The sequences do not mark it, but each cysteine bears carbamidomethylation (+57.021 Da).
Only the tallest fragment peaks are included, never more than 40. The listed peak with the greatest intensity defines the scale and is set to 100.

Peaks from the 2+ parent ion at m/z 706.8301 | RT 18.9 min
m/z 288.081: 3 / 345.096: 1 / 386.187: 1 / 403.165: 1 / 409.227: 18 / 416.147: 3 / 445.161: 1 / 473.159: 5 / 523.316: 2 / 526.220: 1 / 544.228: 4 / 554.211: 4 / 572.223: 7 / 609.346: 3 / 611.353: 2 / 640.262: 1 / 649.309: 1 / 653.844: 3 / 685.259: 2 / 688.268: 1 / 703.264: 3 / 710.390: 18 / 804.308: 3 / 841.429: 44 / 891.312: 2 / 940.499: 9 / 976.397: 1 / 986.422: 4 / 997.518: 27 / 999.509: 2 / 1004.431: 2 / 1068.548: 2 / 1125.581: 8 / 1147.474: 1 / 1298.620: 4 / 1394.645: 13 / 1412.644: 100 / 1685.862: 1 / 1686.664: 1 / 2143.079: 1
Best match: DGDGAGVMTSIPHR
Conf.: 99%
Modifications: none
Elemental formula: C57H93N19O21S
Monoisotopic mass: 1411.6514 Da
Error: -4.1 ppm
Intensity explained: 85%
Bond coverage: 9 of 13
Protein match: Glutamate synthase [NADH] (PDIGIT_LOCUS4190, A0A9W4UBD5)
Position in protein: 96-109
Precursor neutral mass: 1411.646 Da
Order not shown by the fragments: G2-D3, S10-I11, P12-R14
Interpreted peaks:
b3	288.081
b4	345.096
y3	409.227
b5	416.147
b6	473.159
b7-H2O	554.211
b7	572.223
y5	609.346
y13++	649.309
b8-H2O	685.259
b8	703.264
y6	710.390
b9	804.308
y7	841.429
y8	940.499
b11-H2O	986.422
y9	997.518
b11	1004.431
y10	1068.548
y11	1125.581
prec	1412.644

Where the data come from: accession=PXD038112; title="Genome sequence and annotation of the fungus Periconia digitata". The sample derives from Periconia digitata. Sample details: strain: Y3 (CNCM I-4278); material: mycelium. The peptides come from proteins digested with trypsin. Instrument for these spectra: timsTOF Pro.